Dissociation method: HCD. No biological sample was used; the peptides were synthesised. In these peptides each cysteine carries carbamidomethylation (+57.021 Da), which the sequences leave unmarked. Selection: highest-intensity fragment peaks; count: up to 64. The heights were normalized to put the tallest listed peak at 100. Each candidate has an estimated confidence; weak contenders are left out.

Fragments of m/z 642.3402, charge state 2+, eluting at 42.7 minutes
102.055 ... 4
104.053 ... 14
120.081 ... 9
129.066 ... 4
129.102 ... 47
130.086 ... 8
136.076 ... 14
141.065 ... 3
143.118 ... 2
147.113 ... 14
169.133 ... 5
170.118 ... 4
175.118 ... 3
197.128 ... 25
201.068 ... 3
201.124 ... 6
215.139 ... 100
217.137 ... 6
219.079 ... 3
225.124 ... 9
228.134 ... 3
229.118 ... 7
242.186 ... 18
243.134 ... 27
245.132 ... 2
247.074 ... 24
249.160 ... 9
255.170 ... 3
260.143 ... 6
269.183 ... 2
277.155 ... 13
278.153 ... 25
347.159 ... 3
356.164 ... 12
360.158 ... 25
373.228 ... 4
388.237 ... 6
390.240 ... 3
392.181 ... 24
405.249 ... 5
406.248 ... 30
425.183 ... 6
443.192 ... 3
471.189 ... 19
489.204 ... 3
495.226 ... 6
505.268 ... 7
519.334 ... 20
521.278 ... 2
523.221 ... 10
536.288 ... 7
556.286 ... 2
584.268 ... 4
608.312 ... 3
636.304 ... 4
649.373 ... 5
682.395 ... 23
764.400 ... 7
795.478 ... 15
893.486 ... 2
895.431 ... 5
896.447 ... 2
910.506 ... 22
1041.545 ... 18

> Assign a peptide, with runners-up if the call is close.
ELMDLYLKMK
Match confidence: confident

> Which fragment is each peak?
y1 = 147.113; y2 = 278.153; y3 = 406.248; y4 = 519.334; y5 = 682.395; y6 = 795.478; y7 = 910.506; y8 = 1041.545; y8++ = 521.278; b2 = 243.134; b4 = 489.204; y1-H2O = 129.102; y1-NH3 = 130.086; y2-H2O = 260.143; y3-H2O = 388.237; y7-NH3 = 893.486; b2-H2O = 225.124; b3-H2O = 356.164; b4-H2O = 471.189; a1 = 102.055; a2 = 215.139; int DL-CO = 201.124; int LM-CO = 217.137; int MD-CO = 219.079; int DL = 229.118; int LK = 242.186; int LM = 245.132; int MD = 247.074; int LY-CO = 249.160; int LY = 277.155; int LMD = 360.158; int LKM = 373.228; int LYL = 390.240; int DLY = 392.181; int YLK = 405.249; int DLYL = 505.268; int MDLY = 523.221; int YLKM = 536.288; Imm-M = 104.053; Imm-Y = 136.076

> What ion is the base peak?
m/z 215.139, ion a2, the first 2 residues (EL), charge 1+, minus CO.

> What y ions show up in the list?
y1, y2, y3, y4, y5, y6, y7 and y8.